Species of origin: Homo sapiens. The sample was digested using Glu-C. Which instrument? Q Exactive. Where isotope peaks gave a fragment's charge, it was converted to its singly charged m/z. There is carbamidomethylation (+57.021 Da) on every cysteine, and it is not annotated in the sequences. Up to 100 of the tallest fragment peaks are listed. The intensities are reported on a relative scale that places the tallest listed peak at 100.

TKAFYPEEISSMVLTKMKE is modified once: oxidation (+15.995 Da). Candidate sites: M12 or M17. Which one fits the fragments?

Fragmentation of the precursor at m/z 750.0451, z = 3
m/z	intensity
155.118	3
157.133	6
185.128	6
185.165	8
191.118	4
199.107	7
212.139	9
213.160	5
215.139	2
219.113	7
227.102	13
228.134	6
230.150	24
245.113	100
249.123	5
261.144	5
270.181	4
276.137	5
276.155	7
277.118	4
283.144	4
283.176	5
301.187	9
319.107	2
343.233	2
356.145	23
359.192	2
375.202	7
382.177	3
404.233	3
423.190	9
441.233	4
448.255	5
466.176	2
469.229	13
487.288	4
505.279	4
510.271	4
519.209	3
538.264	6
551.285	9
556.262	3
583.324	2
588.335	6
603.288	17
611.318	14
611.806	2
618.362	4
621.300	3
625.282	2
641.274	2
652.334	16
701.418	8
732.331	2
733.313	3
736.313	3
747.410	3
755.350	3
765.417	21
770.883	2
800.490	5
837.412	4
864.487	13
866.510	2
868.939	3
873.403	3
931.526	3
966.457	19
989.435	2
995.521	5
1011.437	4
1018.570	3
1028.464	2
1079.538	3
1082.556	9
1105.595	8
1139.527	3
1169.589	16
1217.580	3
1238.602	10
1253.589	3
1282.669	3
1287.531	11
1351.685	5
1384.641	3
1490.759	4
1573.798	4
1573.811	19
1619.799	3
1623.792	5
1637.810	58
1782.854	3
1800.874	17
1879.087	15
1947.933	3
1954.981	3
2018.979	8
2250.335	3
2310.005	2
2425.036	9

The site turns out to be M17: TKAFYPEEISSMVLTKM[Oxidation]KE. For y(5) at 652.334, y(6) at 765.417 and y(7) at 864.487, M17 gives a match and placement on M12 gives none.

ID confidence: 0.99
Identified fragments: 276.155 -> y(2); 423.190 -> y(3); 551.285 -> y(4); 652.334 -> y(5); 765.417 -> y(6); 864.487 -> y(7); 995.521 -> y(8); 1082.556 -> y(9); 1169.589 -> y(10); 1282.669 -> y(11); 770.883 -> y(13)++; 1637.810 -> y(14); 1800.874 -> y(15); 1947.933 -> y(16); 2018.979 -> y(17); 230.150 -> b(2); 301.187 -> b(3); 448.255 -> b(4); 611.318 -> b(5); 837.412 -> b(7); 966.457 -> b(8); 1079.538 -> b(9); 1384.641 -> b(12); 359.192 -> y(3)-CH4SO; 487.288 -> y(4)-CH4SO; 588.335 -> y(5)-CH4SO; 701.418 -> y(6)-CH4SO; 747.410 -> y(6)-H2O; 800.490 -> y(7)-CH4SO; 931.526 -> y(8)-CH4SO; 1105.595 -> y(10)-CH4SO; 1573.811 -> y(14)-CH4SO; 1619.799 -> y(14)-H2O; 1782.854 -> y(15)-H2O; 1954.981 -> y(17)-CH4SO; 212.139 -> b(2)-H2O; 283.176 -> b(3)-H2O; 583.324 -> a(5); 343.233 -> internal LTK; 356.145 -> internal PEE; 382.177 -> internal AFY; 404.233 -> internal KM[Oxidation]K; 469.229 -> internal PEEI; 505.279 -> internal TKM[Oxidation]K; 510.271 -> internal KAFY; 519.209 -> internal YPEE; 556.262 -> internal PEEIS